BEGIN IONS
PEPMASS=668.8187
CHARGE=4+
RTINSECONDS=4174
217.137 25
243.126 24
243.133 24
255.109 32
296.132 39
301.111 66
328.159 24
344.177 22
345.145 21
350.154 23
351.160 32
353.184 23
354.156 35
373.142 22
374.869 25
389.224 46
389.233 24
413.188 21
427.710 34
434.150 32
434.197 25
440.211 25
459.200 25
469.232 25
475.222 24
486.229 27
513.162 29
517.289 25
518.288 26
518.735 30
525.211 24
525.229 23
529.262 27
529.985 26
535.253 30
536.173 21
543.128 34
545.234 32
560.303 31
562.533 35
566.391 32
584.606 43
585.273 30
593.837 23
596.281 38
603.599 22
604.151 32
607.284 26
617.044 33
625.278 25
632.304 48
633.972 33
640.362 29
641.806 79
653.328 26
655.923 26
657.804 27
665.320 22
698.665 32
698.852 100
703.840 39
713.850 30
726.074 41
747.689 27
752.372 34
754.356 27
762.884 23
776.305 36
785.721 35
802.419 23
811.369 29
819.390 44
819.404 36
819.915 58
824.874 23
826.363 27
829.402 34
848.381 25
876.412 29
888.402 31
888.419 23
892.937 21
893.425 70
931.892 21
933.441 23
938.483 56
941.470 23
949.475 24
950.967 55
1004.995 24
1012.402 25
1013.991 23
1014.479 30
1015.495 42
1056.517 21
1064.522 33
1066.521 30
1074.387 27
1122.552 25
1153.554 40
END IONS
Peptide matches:
1) DGQLMTELFNQLESQHHFQIEK - 0.99
Modified residues: none; Molecular formula: C117H178N32O38S; Precursor error: -9.1 ppm; Matched intensity: 17%; Observed mass: 2671.246 Da; Order not fixed by the main ion series: D1-Q3, L4-M5, N10-L12, H16-F18, I20-K22
Ion assignments: y3 (389.233), y4 (517.289), y7 (938.483), y8 (1066.521), y9 (1153.554), y10++ (641.806), y13++ (819.404), y14++ (892.937), y15++ (949.475), y16++ (1013.991), y17++ (1064.522), b3 (301.111), b5 (545.234), b8 (888.419), y16-H2O++ (1004.995)

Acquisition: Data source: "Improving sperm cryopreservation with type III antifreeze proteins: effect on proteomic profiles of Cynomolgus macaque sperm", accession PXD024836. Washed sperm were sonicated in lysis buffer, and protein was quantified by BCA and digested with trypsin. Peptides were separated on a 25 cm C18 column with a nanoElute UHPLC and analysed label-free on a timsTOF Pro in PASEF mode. Conditions of this sample: organism: Macaca fascicularis; material: sperm. Proteins were cut into peptides with trypsin. Instrument: timsTOF Pro.